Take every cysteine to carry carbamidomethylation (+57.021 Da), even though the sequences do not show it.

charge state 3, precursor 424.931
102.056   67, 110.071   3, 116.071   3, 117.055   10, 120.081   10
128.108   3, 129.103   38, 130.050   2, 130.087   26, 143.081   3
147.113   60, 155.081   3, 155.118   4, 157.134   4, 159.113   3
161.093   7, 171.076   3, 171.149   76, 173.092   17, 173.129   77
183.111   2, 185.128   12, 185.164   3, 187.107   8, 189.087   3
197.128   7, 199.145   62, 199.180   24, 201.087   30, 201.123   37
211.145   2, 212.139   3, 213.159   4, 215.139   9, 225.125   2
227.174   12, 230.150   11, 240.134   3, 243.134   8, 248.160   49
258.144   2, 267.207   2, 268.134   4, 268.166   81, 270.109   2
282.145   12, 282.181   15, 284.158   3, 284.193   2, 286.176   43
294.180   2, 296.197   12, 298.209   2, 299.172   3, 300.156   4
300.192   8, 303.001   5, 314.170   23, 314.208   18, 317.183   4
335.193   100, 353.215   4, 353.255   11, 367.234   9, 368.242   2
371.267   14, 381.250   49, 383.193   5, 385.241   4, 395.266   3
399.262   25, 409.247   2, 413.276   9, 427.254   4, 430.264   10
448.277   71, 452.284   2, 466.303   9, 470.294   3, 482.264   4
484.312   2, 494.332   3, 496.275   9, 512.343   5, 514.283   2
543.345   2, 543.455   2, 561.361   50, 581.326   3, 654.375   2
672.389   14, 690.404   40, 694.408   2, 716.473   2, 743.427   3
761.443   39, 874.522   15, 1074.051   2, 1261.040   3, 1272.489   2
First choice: VVSIIAELLSTK 99%
Mods: none; Matched intensity: 87%; Neutral mass: 1271.771 Da
Marked peaks: 102.056 imm. E, 116.071 y2-NH3++, 129.103 y1-H2O, 130.087 y1-NH3, 147.113 y1, 157.134 internal-IA-CO, 159.113 internal-VS-CO, 161.093 internal-ST-CO, 171.076 internal-ST-H2O, 171.149 a2, 173.092 internal-AE-CO, 173.129 internal-SI-CO, 183.111 internal-SI-H2O, 185.128 internal-IA, 187.107 internal-VS, 189.087 internal-ST, 199.145 b2, 199.180 internal-II-CO, 201.087 internal-AE, 201.123 internal-SI, 215.139 internal-EL-CO, 225.125 internal-EL-H2O, 227.174 internal-II, 230.150 y2-H2O, 243.134 internal-EL, 248.160 y2, 268.166 b3-H2O, 282.181 internal-VSI-H2O, 286.176 b3, 296.197 internal-SII-H2O, 300.192 internal-VSI, 314.170 internal-IAE, 314.208 internal-SII, 317.183 y3-H2O, 335.193 y3, 371.267 a4, 381.250 b4-H2O, 399.262 b4, 413.276 internal-VSII, 427.254 internal-IIAE, 430.264 y4-H2O, 448.277 y4, 494.332 b5-H2O, 512.343 b5, 543.345 y5-H2O, 561.361 y5, 672.389 y6-H2O, 690.404 y6, 694.408 b7-H2O, 743.427 y7-H2O, 761.443 y7, 874.522 y8

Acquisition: The biological material was derived from Homo sapiens. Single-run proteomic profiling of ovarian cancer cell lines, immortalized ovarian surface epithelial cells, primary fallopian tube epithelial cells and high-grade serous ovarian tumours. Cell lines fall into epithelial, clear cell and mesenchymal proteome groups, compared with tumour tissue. The proteins were cleaved with trypsin. Note that fragmentation was by HCD.